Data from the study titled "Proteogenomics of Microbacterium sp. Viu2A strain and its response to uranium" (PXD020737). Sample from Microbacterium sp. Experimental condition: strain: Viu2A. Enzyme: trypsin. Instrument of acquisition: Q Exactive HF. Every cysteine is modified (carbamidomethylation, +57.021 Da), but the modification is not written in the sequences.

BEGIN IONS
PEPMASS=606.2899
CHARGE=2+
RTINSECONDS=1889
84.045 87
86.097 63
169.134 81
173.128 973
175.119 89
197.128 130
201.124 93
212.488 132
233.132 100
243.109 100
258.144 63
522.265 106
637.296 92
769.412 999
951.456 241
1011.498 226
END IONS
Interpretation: M[+15.9949]LGEKDFAER
How sure: strong
Error: +0.0 ppm
Intensity explained: 25%
Bonds covered: 4 of 9
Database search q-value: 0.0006
Protein: Glutamate--tRNA ligase (gltX, A0A4Y4B246)
Location: 344-353
Neutral mass: 1210.565 Da
Stretches of unproven order: M1-L2, G3-K5, F7-E9
Peak identities: 84.045 (E-18 immonium), 86.097 (L/I immonium), 175.119 (y1), 197.128 (b2-64), 233.132 (a2), 522.265 (y4), 637.296 (y5), 951.456 (y8)